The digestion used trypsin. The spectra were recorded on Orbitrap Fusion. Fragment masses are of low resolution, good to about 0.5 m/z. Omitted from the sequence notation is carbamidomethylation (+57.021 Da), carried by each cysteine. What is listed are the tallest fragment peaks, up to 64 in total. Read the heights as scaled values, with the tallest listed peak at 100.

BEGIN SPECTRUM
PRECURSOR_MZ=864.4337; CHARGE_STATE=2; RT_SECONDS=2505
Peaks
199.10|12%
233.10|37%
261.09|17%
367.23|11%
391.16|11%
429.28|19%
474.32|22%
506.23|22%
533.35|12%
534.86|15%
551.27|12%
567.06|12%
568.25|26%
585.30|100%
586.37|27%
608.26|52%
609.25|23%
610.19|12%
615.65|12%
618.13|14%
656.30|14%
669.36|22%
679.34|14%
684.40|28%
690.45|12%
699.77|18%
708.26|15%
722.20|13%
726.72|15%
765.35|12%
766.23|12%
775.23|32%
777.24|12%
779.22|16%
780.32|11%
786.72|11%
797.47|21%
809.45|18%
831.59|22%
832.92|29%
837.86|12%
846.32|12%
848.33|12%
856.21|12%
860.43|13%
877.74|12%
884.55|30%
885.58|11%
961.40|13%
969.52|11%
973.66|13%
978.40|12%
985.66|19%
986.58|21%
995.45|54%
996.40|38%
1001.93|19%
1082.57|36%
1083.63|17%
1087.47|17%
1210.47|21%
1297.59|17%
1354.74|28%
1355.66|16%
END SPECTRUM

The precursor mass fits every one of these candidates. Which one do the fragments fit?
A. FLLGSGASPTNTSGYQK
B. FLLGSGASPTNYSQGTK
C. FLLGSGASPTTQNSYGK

Choice C, FLLGSGASPTTQNSYGK. Tally of matched b and y ions: 7 for A, 7 for B and 9 for C.

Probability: 0.99
Fragment assignments:
233.10 → a2
261.09 → b2
367.23 → y3
551.27 → y5-NH3
568.25 → y5
679.34 → y6-NH3
797.47 → y7
995.45 → y9
996.40 → y9 M+1
1082.57 → y10
1083.63 → y10 M+1
1210.47 → y12
1297.59 → y13
1354.74 → y14
1355.66 → y14 M+1